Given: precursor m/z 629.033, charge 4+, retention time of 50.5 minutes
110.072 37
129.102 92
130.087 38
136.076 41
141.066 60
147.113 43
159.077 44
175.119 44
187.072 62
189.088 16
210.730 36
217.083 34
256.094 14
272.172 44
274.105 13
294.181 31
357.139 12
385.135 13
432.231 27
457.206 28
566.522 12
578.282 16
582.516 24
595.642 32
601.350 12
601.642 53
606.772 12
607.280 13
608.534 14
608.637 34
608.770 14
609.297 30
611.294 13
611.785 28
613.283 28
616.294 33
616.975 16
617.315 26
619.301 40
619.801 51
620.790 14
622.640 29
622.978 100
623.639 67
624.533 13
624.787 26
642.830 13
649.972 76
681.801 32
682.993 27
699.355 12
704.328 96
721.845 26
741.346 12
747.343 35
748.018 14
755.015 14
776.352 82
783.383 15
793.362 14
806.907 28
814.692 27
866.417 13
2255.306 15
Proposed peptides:
* ADSEYTDKLQHYTSGHM[Oxidation]TPGMK - 0.90
Cleavages seen: 10 of 21
Source protein: Ephrin type-B receptor 2 (EPHB2, P29323)
Stretches of unproven order: K8-Q10, H11-T18, P19-M21
Annotated peaks: 147.113 is y1, 432.231 is y4, 681.801 is y12^2+, 866.417 is y15^2+, 616.294 is y16^3+, 649.972 is y17^3+, 704.328 is y18^3+, 747.343 is y19^3+, 776.352 is y20^3+, 582.516 is y20^4+, 814.692 is y21^3+, 187.072 is b2, 274.105 is b3, 129.102 is y1-H2O, 130.087 is y1-NH3, 793.362 is y14-H2O^2+, 256.094 is b3-H2O, 385.135 is b4-H2O, 159.077 is a2, 624.533 is p-H2O^4+, 110.072 is immonium H, 136.076 is immonium Y, 624.787 is p-H2O^4+ iso1

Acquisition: The specimen is from Homo sapiens. Recorded for this sample: material: cultured breast cancer cells. The proteins underwent trypsin digestion. Fragmentation method: HCD.